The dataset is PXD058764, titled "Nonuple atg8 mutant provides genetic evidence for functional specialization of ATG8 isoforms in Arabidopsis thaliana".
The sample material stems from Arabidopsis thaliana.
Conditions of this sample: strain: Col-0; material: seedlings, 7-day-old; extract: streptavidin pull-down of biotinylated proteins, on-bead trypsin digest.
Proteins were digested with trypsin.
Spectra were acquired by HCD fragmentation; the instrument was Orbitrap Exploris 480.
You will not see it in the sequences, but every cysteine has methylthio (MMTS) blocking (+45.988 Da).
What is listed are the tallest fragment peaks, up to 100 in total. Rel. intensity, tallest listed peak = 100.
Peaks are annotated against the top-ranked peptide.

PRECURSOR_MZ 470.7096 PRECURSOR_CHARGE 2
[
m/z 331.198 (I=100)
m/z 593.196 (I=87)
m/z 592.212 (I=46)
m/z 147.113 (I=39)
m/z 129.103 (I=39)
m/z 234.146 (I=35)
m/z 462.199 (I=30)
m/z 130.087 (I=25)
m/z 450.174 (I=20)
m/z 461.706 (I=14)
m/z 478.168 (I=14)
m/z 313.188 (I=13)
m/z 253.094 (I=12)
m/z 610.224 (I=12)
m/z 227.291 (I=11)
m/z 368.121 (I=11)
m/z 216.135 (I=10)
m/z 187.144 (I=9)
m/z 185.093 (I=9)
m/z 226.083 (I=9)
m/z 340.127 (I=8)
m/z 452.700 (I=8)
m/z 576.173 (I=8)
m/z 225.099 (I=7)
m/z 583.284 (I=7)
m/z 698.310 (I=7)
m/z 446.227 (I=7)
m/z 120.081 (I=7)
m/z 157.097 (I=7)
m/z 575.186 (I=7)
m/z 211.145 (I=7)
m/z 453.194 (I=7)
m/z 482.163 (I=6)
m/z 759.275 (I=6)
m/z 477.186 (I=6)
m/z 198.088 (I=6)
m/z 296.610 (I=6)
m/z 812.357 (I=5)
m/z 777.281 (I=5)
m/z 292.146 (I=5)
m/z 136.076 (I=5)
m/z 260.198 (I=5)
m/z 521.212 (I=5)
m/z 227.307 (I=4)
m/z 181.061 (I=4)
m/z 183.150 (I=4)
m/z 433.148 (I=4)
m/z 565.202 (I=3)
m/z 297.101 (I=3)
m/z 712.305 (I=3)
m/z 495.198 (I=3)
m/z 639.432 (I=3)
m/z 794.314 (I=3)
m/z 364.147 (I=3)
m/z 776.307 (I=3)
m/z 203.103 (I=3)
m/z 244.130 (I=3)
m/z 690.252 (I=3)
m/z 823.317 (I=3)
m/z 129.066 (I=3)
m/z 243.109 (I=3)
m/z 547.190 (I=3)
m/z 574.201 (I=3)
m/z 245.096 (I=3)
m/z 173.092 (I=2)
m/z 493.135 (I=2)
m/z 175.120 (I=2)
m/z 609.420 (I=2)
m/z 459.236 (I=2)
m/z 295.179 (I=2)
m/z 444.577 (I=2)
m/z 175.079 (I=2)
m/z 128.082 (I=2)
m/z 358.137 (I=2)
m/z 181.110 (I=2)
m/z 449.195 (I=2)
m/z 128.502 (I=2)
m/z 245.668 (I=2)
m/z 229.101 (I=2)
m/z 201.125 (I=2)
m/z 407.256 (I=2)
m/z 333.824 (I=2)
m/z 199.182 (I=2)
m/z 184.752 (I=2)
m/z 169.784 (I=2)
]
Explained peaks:
- 147.113: y1
- 234.146: y2
- 331.198: y3
- 446.227: y4
- 583.284: y5
- 292.146: y5++
- 698.310: y6
- 812.357: y7
- 243.109: b2
- 358.137: b3
- 495.198: b4
- 610.224: b5
- 794.314: b7
- 129.103: y1-H2O
- 130.087: y1-NH3
- 216.135: y2-H2O
- 313.188: y3-H2O
- 225.099: b2-H2O
- 226.083: b2-NH3
- 340.127: b3-H2O
- 477.186: b4-H2O
- 478.168: b4-NH3
- 592.212: b5-H2O
- 593.196: b5-NH3
- 296.610: b5-H2O++
- 297.101: b5-NH3++
- 690.252: b6-NH3
- 777.281: b7-NH3
- 461.706: precursor-H2O++
- 462.199: precursor-NH3++
- 157.097: PS-CO internal
- 185.093: PS internal
- 253.094: DH internal
- 368.121: DHD internal
- 482.163: NDHD internal
Possible identities:
1. QNDHDPSK - 0.99
Elemental formula: C37H57N13O16
Theoretical neutral mass: 939.4046 Da
Mass error: +0.0 ppm
Matched intensity: 75%
Bonds covered: 7 of 7
Precursor neutral mass: 939.405 Da
Order not fixed by the main ion series: none